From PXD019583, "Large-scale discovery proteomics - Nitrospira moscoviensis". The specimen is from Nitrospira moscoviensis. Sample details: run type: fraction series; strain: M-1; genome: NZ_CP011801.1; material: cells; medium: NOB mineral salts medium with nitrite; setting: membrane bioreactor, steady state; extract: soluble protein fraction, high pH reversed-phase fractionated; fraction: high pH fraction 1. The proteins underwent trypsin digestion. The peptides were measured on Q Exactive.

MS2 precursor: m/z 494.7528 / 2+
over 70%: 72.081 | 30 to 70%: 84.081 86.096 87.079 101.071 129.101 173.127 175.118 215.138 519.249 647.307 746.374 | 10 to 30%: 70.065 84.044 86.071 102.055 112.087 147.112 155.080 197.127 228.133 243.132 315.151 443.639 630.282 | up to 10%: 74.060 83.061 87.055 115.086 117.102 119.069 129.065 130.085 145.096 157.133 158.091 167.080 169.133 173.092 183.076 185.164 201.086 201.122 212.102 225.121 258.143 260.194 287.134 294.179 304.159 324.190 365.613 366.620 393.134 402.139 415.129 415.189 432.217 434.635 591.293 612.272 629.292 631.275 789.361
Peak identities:
m/z 175.118: y1+
m/z 304.159: y2+
m/z 432.217: y3+
m/z 519.249: y4+
m/z 647.307: y5+
m/z 746.374: y6+
m/z 243.132: b2+
m/z 158.091: y1-NH3+
m/z 287.134: y2-NH3+
m/z 415.189: y3-NH3+
m/z 629.292: y5-H2O+
m/z 630.282: y5-NH3+
m/z 315.151: y5-H2O++
m/z 225.121: b2-H2O+
m/z 324.190: b3-H2O+
m/z 102.055: a1+
m/z 215.138: a2+
m/z 228.133: int(VQ)
m/z 72.081: imm V
m/z 84.044: imm E-H2O
m/z 86.096: imm L/I
m/z 101.071: imm Q
m/z 112.087: imm R-NH3
Candidates, best first:
1. ELVQSQER (confidence 99%)
Modified residues: none; Matched intensity: 59%; Cleavages seen: 6 of 7; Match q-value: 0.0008; Observed mass: 987.491 Da